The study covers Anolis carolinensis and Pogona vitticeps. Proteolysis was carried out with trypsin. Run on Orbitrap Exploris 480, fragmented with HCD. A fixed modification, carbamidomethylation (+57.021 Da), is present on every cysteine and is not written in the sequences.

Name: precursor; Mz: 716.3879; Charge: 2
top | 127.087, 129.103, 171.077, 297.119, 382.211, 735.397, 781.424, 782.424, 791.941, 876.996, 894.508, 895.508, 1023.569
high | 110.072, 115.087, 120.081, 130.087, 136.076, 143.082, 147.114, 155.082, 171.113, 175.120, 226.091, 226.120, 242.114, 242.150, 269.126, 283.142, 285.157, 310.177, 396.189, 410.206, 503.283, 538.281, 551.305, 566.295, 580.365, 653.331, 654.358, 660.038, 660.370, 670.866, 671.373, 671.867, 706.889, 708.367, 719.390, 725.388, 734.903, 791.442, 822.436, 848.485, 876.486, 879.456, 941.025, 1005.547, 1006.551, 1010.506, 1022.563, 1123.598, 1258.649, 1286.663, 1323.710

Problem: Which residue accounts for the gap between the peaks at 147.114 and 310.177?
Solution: Delta = 163.063; match: tyrosine (Y) (residue mass 163.063).

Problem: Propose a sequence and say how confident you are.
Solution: (-17.03)-QNALQLSDRLYK (firm)

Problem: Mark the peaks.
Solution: y(1)-H2O+ 129.103, y(1)-NH3+ 130.087, Imm-Y 136.076, y(1)+ 147.114, a(3)+ 269.126, b(3)+ 297.119, y(2)+ 310.177, y(6)-H2O++ 382.211, b(4)+ 410.206, y(6)+ 781.424, y(7)+ 894.508, y(8)-NH3+ 1005.547, y(8)+ 1022.563

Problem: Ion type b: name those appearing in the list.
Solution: b3 and b4.